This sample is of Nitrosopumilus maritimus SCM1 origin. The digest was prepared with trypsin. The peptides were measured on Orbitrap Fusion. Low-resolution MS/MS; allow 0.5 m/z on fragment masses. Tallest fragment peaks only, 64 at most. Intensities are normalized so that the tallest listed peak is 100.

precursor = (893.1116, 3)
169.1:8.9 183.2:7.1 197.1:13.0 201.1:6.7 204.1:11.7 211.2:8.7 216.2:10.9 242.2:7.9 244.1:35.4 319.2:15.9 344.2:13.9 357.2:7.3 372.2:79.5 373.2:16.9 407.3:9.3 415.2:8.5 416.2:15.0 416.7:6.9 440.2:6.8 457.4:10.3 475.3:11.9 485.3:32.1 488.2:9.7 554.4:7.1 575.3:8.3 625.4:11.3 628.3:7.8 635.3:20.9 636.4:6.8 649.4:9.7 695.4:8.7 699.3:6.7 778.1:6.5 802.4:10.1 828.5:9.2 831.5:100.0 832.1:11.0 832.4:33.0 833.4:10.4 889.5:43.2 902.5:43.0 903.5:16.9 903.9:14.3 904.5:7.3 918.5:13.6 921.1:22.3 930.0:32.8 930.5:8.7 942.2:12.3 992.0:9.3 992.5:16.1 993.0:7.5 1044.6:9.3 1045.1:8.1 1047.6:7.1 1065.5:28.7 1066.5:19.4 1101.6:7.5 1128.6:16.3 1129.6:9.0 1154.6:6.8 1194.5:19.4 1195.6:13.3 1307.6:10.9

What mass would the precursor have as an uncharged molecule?
2676.313 Da, found by subtracting 1.00728 from the m/z and multiplying the difference by 3.

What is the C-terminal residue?
Lysine [K].

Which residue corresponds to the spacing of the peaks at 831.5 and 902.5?
The match is alanine (A): gap 71.0, residue mass 71.0.

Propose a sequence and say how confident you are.
#1 GWQIPLPVFAC[Carbamidomethyl]TLEYAPVC[Carbamidomethyl]GVDGK [0.99]

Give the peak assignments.
831.5 [y8] | 372.2 [b3] | 902.5 [y9] | 244.1 [b2] | 485.3 [b4] | 1065.5 [y10] | 635.3 [y6] | 1194.5 [y11] | 1066.5 [y10 13C] | 373.2 [b3 13C] | 903.5 [y9 13C] | 319.2 [y3] | 416.2 [y8²⁺] | 344.2 [a3] | 1195.6 [y11 13C] | 475.3 [y5] | 204.1 [y2] | 216.2 [a2] | 1307.6 [y12] | 992.0 [y18²⁺] | 695.4 [b6] | 1047.6 [y10-H2O] | 636.4 [y6 13C]

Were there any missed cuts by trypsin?
None present.